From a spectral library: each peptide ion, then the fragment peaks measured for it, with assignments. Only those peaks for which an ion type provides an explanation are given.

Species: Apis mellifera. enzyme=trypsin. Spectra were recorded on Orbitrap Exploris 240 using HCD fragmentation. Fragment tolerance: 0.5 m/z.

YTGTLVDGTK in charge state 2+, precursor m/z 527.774
129.22|19 <y1-H2O>
147.16|24 <y1>
230.18|100 <y2-H2O>
237.19|54 <a2>
247.16|6 <b2-H2O>
265.15|14 <b2>
304.19|7 <b3-H2O>
305.23|31 <y3>
402.20|5 <y4-H2O>
420.26|24 <y4>
501.28|5 <y5-H2O>
519.36|21 <y5>
632.44|13 <y6>
733.50|7 <y7>
772.48|10 <y8-H2O>
790.49|39 <y8>
791.51|20 <y8+i>
873.50|6 <y9-H2O>
891.53|17 <y9>
892.61|10 <y9+i>
Confidence in the match: 99%

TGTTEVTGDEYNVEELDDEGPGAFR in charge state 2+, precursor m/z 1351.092
175.16|23 <y1>
242.20|25 <b3-H2O>
260.23|15 <b3>
322.28|17 <y2>
343.23|27 <b4-H2O>
393.28|10 <y3>
472.21|50 <b5-H2O>
473.29|11 <b5-H2O+i>
490.28|32 <b5>
547.29|40 <y5>
571.33|27 <b6-H2O>
587.37|11 <y6-NH3>
589.32|21 <b6>
604.41|100 <y6>
605.37|29 <y6+i>
733.46|91 <y7>
734.40|39 <y7+i>
848.47|60 <y8>
849.46|26 <y8+i>
963.52|43 <y9>
964.46|22 <y9+i>
1076.52|42 <y10>
1077.61|17 <y10+i>
1205.66|40 <y11>
1206.57|22 <y11+i>
1316.64|10 <y12-H2O>
1334.67|62 <y12>
1335.66|41 <y12+i>
1433.75|23 <y13>
1434.71|22 <y13+i>
1547.86|39 <y14>
1548.85|28 <y14+i>
1710.91|23 <y15>
1711.83|19 <y15+i>
Confidence in the match: 99%

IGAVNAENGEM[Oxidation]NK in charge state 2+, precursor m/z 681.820
129.21|13 <y1-H2O>
143.20|24 <a2>
147.22|7 <y1>
171.25|84 <b2>
214.18|11 <a3>
242.23|100 <b3>
261.23|11 <y2>
313.26|35 <a4>
341.28|8 <b4>
408.31|19 <y3>
410.28|19 <y7-H2O^2>
438.28|16 <b5-NH3>
537.20|5 <y4>
594.30|20 <y5>
691.40|6 <y6-NH3>
708.41|26 <y6>
709.32|10 <y6+i>
819.40|7 <y7-H2O>
837.44|24 <y7>
838.44|8 <y7+i>
908.51|23 <y8>
909.53|10 <y8+i>
1005.50|11 <y9-NH3>
1022.55|36 <y9>
1023.56|21 <y9+i>
1121.67|6 <y10>
1249.70|6 <y12>
1250.62|5 <y12+i>
Confidence in the match: 99%

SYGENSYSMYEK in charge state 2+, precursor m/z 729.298
129.19|7 <y1-H2O>
136.19|31 <imm(Y)>
147.25|12 <y1>
223.18|100 <a2>
251.19|14 <b2>
258.22|8 <y2-H2O>
276.20|8 <y2>
308.20|8 <b3>
439.26|15 <y3>
570.32|5 <y4>
657.35|8 <y5>
907.50|3 <y7>
1207.63|3 <y10>
Confidence in the match: 99%